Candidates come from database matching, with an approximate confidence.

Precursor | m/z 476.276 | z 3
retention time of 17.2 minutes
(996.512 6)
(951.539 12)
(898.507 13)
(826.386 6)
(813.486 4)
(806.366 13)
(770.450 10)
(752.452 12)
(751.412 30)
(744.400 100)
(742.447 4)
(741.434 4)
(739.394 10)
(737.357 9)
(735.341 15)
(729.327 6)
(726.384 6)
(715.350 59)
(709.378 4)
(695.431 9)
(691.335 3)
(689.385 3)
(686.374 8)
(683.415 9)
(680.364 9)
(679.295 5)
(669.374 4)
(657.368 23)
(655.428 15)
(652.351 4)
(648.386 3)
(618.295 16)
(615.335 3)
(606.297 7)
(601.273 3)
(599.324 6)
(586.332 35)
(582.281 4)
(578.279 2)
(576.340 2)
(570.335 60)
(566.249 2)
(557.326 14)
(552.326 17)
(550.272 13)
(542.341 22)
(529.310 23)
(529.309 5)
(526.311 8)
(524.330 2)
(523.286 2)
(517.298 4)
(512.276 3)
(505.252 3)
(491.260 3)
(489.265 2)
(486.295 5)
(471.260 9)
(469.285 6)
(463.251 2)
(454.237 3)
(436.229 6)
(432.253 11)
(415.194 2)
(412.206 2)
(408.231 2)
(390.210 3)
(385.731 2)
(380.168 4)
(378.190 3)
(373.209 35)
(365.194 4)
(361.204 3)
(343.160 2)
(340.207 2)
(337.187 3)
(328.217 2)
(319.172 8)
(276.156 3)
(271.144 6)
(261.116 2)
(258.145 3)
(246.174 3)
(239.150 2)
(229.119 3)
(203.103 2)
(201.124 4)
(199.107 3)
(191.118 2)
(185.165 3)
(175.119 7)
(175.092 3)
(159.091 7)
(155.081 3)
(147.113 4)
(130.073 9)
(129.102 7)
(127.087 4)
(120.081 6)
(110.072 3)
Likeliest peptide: VRVNTISAGPLGSR - 99%
Matched intensity: 47%
Protein: Uncharacterized protein (CHLRE_06g294950v5, A0A2K3DQI2)
Protein positions: 290-303
Taxon: Chlamydomonas reinhardtii
Neutral mass: 1425.806 Da
Residues whose order the peaks leave open: V1-N4, G12-S13
Annotated peaks: 120.08 is b2-NH3^2, 175.12 is y1, 239.15 is b2-NH3, 258.15 is internal LGS, 319.17 is y3, 373.21 is internal TISA, 385.73 is b7^2, 432.25 is y4, 469.29 is b4, 471.26 is y10-NH3^2, 512.28 is y5-NH3, 529.31 is y5, 542.34 is a5, 552.33 is b5-H2O, 570.34 is b5, 586.33 is y6, 655.43 is a6, 657.37 is y7, 683.42 is b6, 726.38 is y8-H2O, 744.40 is y8, 752.45 is b7-H2O, 770.45 is b7, 898.51 is b9

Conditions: The sample was obtained from Chlamydomonas reinhardtii. Experimental condition: material: cells, membrane-enriched pellet; treatment: UV-B; time: 16 h; medium: High Salt Medium. Proteolysis: trypsin. Acquired on Q Exactive HF.